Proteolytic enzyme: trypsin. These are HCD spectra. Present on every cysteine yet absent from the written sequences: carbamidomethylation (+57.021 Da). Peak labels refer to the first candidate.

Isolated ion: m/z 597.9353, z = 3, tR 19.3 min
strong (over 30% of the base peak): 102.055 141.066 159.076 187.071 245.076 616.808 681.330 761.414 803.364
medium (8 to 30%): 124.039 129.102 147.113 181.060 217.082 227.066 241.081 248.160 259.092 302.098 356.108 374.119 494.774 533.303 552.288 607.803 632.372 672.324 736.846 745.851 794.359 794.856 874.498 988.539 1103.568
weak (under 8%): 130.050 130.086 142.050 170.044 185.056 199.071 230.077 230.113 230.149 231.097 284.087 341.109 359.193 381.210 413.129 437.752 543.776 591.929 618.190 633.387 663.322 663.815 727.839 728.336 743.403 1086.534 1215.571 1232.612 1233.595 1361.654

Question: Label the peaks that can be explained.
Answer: {"147.113": "y1 +K", "248.160": "y2 +T", "533.303": "y4 +RE", "632.372": "y5 +V", "761.414": "y6 +E", "381.210": "y6(2+)", "874.498": "y7 +L", "437.752": "y7(2+)", "988.539": "y8 +N", "494.774": "y8(2+)", "1103.568": "y9 +N(deam)", "552.288": "y9(2+)", "1232.612": "y10 +E", "616.808": "y10(2+)", "1361.654": "y11 +E", "681.330": "y11(2+)", "745.851": "y12(2+) +E", "803.364": "y13(2+) +D", "187.071": "b2 +GE", "302.098": "b3 +D", "129.102": "y1-H2O", "130.086": "y1-NH3", "230.149": "y2-H2O", "359.193": "y3-H2O", "743.403": "y6-H2O", "1086.534": "y9-NH3", "543.776": "y9-NH3(2+)", "607.803": "y10-H2O(2+)", "672.324": "y11-H2O(2+)", "736.846": "y12-H2O(2+)", "794.359": "y13-H2O(2+)", "794.856": "y13-NH3(2+)", "284.087": "b3-H2O", "413.129": "b4-H2O", "159.076": "a2", "591.929": "prec-H2O(3+)", "217.082": "internal-ED-CO", "227.066": "internal-ED-H2O", "230.077": "internal-N(deam)N", "231.097": "internal-ET", "241.081": "internal-EE-H2O", "245.076": "internal-ED", "259.092": "internal-EE", "356.108": "internal-EDE-H2O", "374.119": "internal-EDE", "102.055": "imm E"}

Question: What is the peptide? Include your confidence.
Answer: GEDEEEN(deam)NLEVRETK
Probability: 99%

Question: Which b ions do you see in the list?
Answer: b2 and b3.